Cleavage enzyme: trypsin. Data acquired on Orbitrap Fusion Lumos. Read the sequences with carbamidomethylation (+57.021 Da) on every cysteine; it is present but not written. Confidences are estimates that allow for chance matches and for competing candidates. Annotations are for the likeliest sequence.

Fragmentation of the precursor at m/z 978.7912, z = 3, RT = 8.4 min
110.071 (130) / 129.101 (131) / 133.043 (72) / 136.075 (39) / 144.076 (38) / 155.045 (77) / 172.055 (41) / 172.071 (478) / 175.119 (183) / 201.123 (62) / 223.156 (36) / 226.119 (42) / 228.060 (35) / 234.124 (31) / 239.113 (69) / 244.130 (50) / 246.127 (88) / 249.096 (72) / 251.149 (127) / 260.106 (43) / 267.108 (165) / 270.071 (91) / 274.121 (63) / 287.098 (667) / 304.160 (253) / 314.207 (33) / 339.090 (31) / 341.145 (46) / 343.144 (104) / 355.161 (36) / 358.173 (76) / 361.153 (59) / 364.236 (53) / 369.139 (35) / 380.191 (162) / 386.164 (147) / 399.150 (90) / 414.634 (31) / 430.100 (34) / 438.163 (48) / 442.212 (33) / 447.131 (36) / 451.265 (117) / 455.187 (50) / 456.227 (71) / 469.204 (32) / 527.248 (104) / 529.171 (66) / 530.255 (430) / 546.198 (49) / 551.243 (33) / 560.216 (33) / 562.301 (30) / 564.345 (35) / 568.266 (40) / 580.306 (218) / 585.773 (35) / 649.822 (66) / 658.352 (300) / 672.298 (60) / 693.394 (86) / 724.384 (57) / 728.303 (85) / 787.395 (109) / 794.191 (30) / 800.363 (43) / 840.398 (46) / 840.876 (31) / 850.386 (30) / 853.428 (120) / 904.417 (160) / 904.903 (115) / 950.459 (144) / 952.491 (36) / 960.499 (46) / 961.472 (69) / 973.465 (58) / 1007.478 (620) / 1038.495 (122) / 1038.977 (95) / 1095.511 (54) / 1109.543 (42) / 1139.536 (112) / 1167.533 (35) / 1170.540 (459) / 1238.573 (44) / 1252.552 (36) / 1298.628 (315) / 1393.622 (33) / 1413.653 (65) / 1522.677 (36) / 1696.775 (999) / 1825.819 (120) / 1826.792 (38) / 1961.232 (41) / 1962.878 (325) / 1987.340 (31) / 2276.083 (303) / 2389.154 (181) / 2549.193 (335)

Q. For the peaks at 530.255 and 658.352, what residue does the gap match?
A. The spacing comes out at 128.097. That corresponds to lysine (K), residue mass 128.095.

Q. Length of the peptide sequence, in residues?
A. Residues: 25.

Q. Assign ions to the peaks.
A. Imm-H 110.071; Imm-C(cam) 133.043; Imm-Y 136.075; a2 144.076; b2-NH3 155.045; b2 172.071; y1 175.119; internal IS 201.123; internal LH-CO 223.156; internal HE-CO 239.113; internal DK 244.130; internal CI-CO 246.127; internal HE-H2O 249.096; internal LH 251.149; internal VC 260.106; internal HE 267.108; b3-NH3 270.071; internal CI 274.121; b3 287.098; y2 304.160; internal ISI 314.207; internal CIS-H2O 343.144; a4 358.173; internal CIS 361.153; internal ILH 364.236; b4-NH3 369.139; internal LHE 380.191; b4 386.164; internal PGED 399.150; internal SILH 451.265; internal PGEDK 527.248; b5-NH3 529.171; y4 530.255; b5 546.198; y9²⁺ 585.773; y10²⁺ 649.822; y5 658.352; b7-H2O 728.303; y6 787.395; y13²⁺ 800.363; y15-H2O²⁺ 904.417; y15-NH3²⁺ 904.903; y7 950.459; y8 1007.478; y17²⁺ 1038.495; b10 1109.543; y9 1170.540; b11 1238.573; y10 1298.628; y11 1413.653; y14 1696.775; y15 1825.819; y16 1962.878; y19 2276.083; y20 2389.154; y21 2549.193

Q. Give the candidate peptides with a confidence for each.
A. NGDVCISILHEPGEDKYGYEKPEER (0.99)

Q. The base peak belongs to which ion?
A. Ion y14 is the peak at m/z 1696.775: the last 14 residues (PGEDKYGYEKPEER), charge 1+.

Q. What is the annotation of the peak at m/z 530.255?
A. The annotation at m/z 530.255 is y4, which stands for the last 4 residues (PEER), charge 1+.

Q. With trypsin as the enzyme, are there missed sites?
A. 1 in total, after K16.